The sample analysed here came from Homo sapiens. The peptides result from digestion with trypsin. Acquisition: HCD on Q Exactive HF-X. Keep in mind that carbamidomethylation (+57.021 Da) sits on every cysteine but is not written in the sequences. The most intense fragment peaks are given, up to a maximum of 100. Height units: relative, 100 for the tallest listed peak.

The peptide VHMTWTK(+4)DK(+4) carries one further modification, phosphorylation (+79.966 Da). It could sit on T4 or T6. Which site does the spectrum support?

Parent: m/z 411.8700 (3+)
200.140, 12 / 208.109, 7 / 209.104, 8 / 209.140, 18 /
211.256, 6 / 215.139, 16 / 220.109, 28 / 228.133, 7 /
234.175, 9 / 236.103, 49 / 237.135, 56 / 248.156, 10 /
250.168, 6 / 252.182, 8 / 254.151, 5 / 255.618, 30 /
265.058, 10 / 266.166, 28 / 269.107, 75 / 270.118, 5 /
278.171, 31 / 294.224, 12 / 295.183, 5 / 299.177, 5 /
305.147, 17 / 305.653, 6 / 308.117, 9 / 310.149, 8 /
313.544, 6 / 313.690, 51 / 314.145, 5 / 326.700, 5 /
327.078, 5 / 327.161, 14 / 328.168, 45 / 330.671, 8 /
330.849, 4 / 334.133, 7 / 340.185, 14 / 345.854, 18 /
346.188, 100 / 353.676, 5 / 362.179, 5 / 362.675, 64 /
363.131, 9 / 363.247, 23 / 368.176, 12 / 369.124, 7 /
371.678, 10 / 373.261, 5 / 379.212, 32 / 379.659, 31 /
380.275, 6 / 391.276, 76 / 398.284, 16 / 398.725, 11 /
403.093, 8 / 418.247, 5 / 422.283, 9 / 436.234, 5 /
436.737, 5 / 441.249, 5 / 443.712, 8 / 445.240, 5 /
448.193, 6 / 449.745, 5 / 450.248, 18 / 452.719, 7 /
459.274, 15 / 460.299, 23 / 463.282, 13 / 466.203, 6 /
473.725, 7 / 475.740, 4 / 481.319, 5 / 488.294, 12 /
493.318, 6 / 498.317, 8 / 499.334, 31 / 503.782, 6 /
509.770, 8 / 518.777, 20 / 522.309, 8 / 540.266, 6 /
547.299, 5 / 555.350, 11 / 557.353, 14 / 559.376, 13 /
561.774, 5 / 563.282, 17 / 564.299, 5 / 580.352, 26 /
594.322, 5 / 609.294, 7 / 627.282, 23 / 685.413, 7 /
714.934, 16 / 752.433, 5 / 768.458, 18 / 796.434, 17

The modification must be on T4, not on T6, to fit y4^2 at 250.168, y4 at 499.334 and y5 at 685.413. The modified site is T4, giving VHMT(ph)WTK(+4)DK(+4).

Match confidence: high, 99%
Annotation: 266.17 is y2 | 398.28 is y3 | 499.33 is y4 | 250.17 is y4^2 | 685.41 is y5 | 237.14 is b2 | 368.18 is b3 | 248.16 is y2-H2O | 380.28 is y3-H2O | 481.32 is y4-H2O | 768.46 is y6-H3PO4 | 450.25 is y7-H3PO4^2 | 518.78 is y8-H3PO4^2 | 209.14 is a2 | 340.19 is a3 | 379.21 is parent-H3PO4^3